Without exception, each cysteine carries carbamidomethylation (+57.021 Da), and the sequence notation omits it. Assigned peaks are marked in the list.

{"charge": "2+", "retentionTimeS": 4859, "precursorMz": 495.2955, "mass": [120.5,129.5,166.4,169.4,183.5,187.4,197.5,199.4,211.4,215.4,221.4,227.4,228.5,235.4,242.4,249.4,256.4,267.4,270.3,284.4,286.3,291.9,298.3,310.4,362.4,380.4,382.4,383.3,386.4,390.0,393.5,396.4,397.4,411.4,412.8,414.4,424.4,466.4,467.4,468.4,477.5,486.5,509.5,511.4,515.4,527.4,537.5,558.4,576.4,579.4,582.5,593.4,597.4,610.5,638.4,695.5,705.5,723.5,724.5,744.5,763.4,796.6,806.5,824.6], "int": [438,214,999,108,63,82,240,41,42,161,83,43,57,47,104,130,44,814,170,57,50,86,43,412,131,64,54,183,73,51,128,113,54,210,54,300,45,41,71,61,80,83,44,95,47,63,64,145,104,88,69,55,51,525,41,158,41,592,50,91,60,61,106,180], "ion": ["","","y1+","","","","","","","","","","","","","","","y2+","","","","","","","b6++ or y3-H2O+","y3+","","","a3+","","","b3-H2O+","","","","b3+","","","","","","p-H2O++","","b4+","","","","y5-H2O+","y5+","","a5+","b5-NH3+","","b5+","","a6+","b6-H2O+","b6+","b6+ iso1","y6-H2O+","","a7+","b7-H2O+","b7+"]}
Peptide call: KVWPVLTF
Reliability: 99%
Alternatives: none
Modified residues: none
Elemental formula: C51H76N10O10
Calculated monoisotopic mass: 988.5746 Da
Precursor mass error: +1.9 ppm
Bonds covered: 5 of 7
Cleavage: one end was not made by the enzyme

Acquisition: The sample was prepared from Salmonella phage SPN3US. The sample: material: cells; medium: M9CA medium with glucose. Protein digestion was performed with trypsin. The mass spectrometer used for acquisition was Orbitrap Fusion Lumos. Fragment masses are of low resolution, good to about 0.5 m/z.